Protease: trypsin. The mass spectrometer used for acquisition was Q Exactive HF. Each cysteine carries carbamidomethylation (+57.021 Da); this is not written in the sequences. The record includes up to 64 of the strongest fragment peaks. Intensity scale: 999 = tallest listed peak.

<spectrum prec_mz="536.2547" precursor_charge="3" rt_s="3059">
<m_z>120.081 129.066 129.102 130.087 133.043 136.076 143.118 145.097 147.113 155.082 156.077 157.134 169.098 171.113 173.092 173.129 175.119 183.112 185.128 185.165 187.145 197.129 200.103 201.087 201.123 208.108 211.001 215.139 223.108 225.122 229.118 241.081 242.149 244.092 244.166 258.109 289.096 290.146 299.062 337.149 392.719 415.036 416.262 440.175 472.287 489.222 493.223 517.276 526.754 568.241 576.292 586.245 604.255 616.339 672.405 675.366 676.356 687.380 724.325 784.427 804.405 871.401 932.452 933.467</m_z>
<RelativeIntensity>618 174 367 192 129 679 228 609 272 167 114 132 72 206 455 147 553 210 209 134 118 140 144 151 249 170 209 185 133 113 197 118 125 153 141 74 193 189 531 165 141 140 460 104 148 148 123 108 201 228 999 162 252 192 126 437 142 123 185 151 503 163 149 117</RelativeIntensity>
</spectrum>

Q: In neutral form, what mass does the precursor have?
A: (m/z − 1.00728) × 3 = 1605.742 Da.

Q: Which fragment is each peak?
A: {"576.292": "y_5", "145.097": "a_2", "175.119": "y_1", "804.405": "y_7", "416.262": "y_4", "173.092": "b_2", "675.366": "y_6", "604.255": "b_6", "289.096": "int CGA", "155.082": "b_2-18", "586.245": "b_6-18", "133.043": "Imm-C(cam)", "242.149": "int GAI"}

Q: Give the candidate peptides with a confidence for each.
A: TATSDQAQEVCGAIR (99%)

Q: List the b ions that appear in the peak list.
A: b2 and b6.